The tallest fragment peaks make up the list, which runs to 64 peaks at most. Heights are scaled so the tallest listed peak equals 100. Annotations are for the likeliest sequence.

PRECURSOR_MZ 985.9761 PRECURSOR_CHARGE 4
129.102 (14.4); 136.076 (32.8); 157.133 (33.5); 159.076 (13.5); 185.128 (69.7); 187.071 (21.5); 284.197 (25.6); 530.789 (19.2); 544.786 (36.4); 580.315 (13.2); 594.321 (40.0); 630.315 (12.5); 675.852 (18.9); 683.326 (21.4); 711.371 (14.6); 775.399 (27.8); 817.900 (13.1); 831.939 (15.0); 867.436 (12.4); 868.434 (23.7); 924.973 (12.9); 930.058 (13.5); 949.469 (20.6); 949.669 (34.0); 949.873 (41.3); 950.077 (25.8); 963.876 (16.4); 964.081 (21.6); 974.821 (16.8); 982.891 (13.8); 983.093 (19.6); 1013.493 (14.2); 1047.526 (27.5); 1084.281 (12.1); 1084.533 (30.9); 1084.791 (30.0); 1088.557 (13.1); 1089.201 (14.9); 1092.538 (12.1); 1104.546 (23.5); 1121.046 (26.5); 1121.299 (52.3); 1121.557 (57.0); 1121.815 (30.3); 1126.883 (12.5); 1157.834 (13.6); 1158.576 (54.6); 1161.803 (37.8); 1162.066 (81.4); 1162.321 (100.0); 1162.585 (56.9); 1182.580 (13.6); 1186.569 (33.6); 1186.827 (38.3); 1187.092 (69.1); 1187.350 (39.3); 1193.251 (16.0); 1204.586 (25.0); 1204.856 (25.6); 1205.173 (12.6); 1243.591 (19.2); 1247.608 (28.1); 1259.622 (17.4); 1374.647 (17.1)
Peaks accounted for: 683.326 y5, 867.436 y7 +AI, 1158.576 y10 +PGH, 1259.622 y11 +T, 630.315 y11^2+, 1374.647 y12 +D, 817.900 y14^2+ +FL, 868.434 y15^2+ +T, 924.973 y16^2+ +L, 1047.526 y19^2+ +GST, 1104.546 y20^2+ +N, 1243.591 y22^2+ +DY, 187.071 b2 +GE, 1092.538 b12, 159.076 a2, 136.076 immonium Y
Proposed sequence: GEAGGITQHIGAYTVDYNGSTLTFLDTPGHAIFTEMR - 90%
Elemental formula: C174H262N46O57S
Mass error: +0.4 ppm
Cleavages seen: 13 of 36
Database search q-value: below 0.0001
Species: Akkermansia muciniphila
Measured neutral mass: 3939.875 Da

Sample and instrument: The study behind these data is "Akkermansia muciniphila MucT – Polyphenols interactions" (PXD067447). Species sampled: Akkermansia muciniphila ATCC BAA-835. Conditions of this sample: strain: MucT (ATCC BAA-835); material: cells; medium: basal medium; treatment: vehicle control; time: 21 h. Enzyme: trypsin. Acquisition: HCD on Orbitrap Exploris 480.